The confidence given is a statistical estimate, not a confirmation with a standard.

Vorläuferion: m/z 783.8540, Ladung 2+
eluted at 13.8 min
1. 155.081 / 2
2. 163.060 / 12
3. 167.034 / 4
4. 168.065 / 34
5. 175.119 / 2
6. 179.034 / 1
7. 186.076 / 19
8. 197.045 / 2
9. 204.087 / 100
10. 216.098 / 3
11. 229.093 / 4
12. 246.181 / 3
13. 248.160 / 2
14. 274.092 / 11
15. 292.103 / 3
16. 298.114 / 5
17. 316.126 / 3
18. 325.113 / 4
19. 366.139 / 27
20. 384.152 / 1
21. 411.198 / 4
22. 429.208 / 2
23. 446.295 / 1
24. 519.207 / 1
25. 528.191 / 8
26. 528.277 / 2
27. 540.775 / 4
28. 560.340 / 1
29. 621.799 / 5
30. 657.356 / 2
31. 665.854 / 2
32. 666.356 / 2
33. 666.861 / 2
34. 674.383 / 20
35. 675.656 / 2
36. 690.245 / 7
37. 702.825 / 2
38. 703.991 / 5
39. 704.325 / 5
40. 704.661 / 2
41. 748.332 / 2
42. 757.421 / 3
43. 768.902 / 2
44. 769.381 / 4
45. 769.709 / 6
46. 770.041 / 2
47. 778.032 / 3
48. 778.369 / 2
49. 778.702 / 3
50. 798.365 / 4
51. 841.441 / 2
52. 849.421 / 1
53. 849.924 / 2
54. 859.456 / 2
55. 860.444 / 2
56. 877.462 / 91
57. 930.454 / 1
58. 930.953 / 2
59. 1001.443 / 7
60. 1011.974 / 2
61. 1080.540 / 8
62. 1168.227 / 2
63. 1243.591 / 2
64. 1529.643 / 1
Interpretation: GGNLSVK plus an N-glycan near 892 Da; its composition is open
Estimated confidence: fairly high
Other contenders: none
Assignments: HexNAc-2H2O (168.065), HexNAc-H2O (186.076), HexNAc (204.087), b3 (229.093), y2 (246.181), HexHexNAc (366.139), b5-H2O (411.198), b5 (429.208), y4 (446.295), Hex2HexNAc (528.191), b6 (528.277), Y2^2 (540.775), y5 (560.340), Y3^2 (621.799), Y0 (674.383), Y4^2 (702.825), Y1 (877.462), Y2 (1080.540)

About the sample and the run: The peptides result from digestion with trypsin. Peptides were fragmented with HCD.